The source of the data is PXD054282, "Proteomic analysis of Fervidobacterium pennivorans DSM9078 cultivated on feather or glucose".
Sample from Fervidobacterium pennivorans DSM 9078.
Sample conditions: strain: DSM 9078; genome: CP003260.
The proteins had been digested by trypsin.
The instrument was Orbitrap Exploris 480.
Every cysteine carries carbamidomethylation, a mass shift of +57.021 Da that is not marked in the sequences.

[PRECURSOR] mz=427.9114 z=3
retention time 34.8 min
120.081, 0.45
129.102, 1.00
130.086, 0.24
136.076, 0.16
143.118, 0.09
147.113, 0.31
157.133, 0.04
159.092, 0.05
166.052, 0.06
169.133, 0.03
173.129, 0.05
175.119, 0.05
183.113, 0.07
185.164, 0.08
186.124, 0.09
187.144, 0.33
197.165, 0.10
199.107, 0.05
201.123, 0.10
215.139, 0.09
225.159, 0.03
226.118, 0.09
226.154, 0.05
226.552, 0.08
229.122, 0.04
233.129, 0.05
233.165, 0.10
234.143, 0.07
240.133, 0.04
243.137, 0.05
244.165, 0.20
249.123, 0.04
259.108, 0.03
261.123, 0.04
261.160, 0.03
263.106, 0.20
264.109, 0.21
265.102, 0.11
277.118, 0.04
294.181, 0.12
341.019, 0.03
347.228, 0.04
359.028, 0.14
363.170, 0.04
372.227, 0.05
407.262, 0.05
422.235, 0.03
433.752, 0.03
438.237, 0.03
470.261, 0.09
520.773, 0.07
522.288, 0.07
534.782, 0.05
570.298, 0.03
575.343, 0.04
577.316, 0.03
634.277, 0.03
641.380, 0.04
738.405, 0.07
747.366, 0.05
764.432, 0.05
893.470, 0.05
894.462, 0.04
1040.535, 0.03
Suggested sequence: KIFENKDIFK - confident
Precursor error: -0.4 ppm
Intensity explained: 43%
Bonds covered: 8 of 9
Taxon: Fervidobacterium pennivorans
Neutral mass: 1280.712 Da
Peak identities: {"F immonium": 120.081, "y1-H2O+": 129.102, "y1-NH3+": 130.086, "y1+": 147.113, "b3-H2O++": 186.124, "b2-NH3+": 225.159, "y2+": 294.181, "b3-NH3+": 372.227, "y3+": 407.262, "p-NH3+++": 422.235, "b7++": 438.237, "y8++": 520.773, "y4+": 522.288, "y9++": 577.316, "y6+": 764.432, "y7+": 893.470, "y8+": 1040.535}